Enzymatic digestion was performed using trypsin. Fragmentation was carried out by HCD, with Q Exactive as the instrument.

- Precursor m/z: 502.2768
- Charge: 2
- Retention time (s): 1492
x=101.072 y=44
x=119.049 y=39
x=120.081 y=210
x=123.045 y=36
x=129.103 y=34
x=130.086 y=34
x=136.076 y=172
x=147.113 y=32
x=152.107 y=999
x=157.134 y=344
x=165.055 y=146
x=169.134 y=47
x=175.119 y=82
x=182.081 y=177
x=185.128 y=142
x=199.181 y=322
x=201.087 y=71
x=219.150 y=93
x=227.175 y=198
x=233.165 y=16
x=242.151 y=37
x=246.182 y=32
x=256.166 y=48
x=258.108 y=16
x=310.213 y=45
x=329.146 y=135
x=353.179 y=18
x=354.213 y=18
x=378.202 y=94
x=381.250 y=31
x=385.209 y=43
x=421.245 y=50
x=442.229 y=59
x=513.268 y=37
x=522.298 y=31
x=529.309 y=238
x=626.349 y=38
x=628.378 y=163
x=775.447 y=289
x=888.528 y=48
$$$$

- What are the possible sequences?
    AIAEQLK(+68.03)Y - 90%

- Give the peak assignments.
  157.134,a2
182.081,y1
136.076,imm. Y
185.128,b2
329.146,int AEQ
378.202,y2
442.229,int IAEQ
256.166,b3
101.072,imm. Q
385.209,b4
626.349,b6
513.268,b5

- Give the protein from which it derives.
  Large ribosomal subunit protein uL18 (rplR, P0C020), residues 57 to 64.

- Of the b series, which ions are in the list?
  b2, b3, b4, b5 and b6.

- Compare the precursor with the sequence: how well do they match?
  Taking 502.2766 as the calculated m/z, the error equals +0.4 ppm.

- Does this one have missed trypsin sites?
  The peptide contains none.